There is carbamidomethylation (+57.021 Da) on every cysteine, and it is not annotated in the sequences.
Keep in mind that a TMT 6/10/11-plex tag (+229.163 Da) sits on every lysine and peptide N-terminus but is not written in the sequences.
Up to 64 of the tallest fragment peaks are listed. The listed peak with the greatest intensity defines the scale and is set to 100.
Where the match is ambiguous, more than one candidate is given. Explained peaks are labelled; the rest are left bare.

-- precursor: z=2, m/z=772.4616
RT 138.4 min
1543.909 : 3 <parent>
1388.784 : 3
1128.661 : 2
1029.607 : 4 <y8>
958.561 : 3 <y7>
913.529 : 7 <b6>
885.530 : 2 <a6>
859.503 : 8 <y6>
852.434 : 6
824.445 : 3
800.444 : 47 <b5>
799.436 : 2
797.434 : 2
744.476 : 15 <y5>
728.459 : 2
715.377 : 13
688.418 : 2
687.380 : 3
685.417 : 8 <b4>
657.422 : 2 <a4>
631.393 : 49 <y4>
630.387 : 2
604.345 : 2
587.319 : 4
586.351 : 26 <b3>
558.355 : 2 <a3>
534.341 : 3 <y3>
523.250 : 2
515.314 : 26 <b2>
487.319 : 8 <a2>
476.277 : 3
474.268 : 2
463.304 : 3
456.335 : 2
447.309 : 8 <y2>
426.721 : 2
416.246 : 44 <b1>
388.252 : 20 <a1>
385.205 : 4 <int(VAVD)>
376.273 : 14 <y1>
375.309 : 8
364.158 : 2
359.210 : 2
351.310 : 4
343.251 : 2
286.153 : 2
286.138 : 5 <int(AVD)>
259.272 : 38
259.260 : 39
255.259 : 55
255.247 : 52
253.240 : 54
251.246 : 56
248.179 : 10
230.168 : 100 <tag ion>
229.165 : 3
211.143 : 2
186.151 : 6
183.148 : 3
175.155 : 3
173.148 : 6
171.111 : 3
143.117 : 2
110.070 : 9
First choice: WVAVDLPSAK (confident)
Modifications: only the fixed ones
Molecular formula: C67[13C]8H120N14[15N]2O18
Theoretical neutral mass: 1542.9176 Da
Mass error: -5.8 ppm
Share of listed intensity explained: 49%
Bonds covered: 9 of 9
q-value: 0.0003
Neutral mass: 1542.909 Da

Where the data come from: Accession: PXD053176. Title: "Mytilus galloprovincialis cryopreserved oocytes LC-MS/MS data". Taxon: Mytilus galloprovincialis. Sample conditions: material: oocytes; multiplexed conditions: seawater control, DMSO 1.5 M, ethylene glycol 1.5 M, each cryoprotectant with flash freezing or monitored slow freezing; fraction: 7. The digesting enzyme was trypsin. The peptides were measured on LTQ Orbitrap Elite.